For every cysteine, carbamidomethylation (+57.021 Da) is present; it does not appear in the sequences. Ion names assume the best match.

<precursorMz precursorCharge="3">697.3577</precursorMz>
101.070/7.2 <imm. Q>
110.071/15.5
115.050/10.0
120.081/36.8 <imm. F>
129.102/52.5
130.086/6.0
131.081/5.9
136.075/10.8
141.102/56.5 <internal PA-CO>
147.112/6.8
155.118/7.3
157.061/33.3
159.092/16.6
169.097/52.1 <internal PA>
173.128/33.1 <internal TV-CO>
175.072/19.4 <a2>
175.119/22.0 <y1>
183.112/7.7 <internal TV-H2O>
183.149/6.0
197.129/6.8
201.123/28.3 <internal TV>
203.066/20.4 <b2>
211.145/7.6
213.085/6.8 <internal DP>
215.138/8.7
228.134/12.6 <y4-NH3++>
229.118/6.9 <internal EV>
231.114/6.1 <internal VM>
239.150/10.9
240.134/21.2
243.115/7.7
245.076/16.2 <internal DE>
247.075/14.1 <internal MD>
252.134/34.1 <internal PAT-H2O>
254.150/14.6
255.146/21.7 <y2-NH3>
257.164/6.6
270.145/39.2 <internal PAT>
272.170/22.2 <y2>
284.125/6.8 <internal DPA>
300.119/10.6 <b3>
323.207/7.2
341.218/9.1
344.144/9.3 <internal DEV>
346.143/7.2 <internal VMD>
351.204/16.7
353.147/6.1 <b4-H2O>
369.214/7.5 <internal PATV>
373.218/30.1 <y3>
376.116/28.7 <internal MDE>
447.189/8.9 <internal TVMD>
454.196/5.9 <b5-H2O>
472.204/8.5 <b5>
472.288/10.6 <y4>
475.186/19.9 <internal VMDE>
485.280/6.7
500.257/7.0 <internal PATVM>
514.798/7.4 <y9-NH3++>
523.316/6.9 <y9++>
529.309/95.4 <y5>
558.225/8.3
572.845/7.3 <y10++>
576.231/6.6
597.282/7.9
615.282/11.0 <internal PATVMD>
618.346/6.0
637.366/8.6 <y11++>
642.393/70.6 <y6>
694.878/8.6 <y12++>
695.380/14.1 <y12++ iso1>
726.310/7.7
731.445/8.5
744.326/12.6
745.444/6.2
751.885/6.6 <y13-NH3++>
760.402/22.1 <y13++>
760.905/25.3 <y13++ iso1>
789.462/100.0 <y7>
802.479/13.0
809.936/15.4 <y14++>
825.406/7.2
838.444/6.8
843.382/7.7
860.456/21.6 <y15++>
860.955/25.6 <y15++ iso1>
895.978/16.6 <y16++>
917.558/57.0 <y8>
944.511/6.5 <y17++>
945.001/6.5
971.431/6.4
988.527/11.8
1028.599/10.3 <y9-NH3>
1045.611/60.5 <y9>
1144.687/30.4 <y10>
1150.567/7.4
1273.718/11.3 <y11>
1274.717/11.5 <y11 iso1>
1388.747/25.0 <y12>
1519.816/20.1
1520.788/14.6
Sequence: SDPATVMDEVQKFLGVTPR - confident, 99%
Modifications: none
Formula: C91H148N24O30S
Bond coverage: 17 of 18
Measured neutral mass: 2089.051 Da

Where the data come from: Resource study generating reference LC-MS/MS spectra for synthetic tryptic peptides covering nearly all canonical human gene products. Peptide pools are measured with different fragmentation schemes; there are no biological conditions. Conditions of this sample: run type: standard. Fragmented by HCD. The peptides are synthetic standards.